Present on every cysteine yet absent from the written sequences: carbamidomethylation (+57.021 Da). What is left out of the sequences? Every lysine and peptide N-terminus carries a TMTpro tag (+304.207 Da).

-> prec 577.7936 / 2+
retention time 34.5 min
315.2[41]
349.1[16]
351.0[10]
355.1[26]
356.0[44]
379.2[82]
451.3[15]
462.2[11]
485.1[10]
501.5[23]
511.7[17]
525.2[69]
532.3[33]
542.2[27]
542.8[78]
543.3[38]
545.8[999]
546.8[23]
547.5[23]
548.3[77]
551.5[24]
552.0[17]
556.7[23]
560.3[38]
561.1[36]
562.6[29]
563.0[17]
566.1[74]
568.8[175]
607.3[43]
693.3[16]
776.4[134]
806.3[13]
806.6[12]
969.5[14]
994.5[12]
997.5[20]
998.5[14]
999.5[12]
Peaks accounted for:
379.2,y3 +GM(ox)R
607.3,y5 +LD
548.3,b2 +QD
776.4,b4 +LD
568.8,prec-H2O^2+
Interpretation: QDLDGM(ox)R
Certainty: 85%
Modifications: oxidation on M6
Chemical formula: C40[13C]7H80N12[15N]2O17S
Intensity explained: 21%
Backbone bonds with an ion: 2 of 6
Protein match: Leucine--tRNA ligase (leuS, A0A291Q861)
Position in protein: 827-833
Protein's organism: Streptomyces formicae
Neutral mass: 1153.573 Da

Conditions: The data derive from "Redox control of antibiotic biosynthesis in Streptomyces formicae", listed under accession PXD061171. Organism(s): Streptomyces formicae. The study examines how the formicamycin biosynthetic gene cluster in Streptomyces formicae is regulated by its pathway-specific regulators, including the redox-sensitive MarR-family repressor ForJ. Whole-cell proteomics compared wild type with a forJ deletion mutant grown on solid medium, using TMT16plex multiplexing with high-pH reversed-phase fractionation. Conditions of this sample: material: whole-cell biomass; medium: SFM agar; time: 5 days growth. The protease used was trypsin. Fragmentation by CID; spectra measured on Orbitrap Eclipse. Fragment tolerance: 0.5 m/z.